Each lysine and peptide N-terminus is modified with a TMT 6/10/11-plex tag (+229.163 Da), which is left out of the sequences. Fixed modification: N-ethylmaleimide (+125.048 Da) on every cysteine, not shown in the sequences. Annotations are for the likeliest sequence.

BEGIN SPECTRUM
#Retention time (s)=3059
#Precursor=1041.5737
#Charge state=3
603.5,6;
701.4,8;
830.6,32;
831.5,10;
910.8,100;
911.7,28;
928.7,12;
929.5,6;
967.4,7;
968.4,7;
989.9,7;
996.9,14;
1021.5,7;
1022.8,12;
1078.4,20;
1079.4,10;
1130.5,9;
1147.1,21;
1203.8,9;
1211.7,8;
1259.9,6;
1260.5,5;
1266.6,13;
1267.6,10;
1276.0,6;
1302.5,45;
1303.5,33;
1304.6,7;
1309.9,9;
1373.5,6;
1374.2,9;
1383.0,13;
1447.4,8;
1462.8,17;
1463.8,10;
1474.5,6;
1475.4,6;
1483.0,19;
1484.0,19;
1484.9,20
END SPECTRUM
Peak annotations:
603.5,y3+ +VQK
1021.5,y7+
1266.6,y10+ +GMG
1462.8,y12+ +PV
910.8,y13++ +K
996.9,y15++ +GD
1078.4,y16++ +Y
1147.1,y17++ +H
1276.0,y19++ +EE
1383.0,y21++ +TL
701.4,b4+
967.4,b6+ +EH
1130.5,b7+ +Y
1302.5,b9+ +GD
830.6,b10++ +K
928.7,b12++ +PV
1022.8,b14++ +GM
1203.8,b18++
1309.9,b20++ +IV
1267.6,y10+ iso1
1303.5,b9+ iso1
1463.8,y12+ iso1
Candidate: QTLEEHYGDKPVGMGGTFIVQK at M+1
Estimated probability: 75%
Next best: QTLEEHYGDKPVGMGGTFIVQ[Deamidated]K, probability 5%
The extra dalton could be deamidation or an isotope peak.
Precursor neutral mass: 3121.699 Da (M+1 peak)

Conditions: Organism: Mus musculus. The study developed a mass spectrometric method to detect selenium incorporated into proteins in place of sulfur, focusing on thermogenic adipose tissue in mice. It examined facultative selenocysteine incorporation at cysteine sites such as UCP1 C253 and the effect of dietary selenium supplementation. The protease here was trypsin. The measurements used LTQ Orbitrap Velos as the mass spectrometer and CID for fragmentation. The fragment scans are low resolution (about ±0.5 m/z).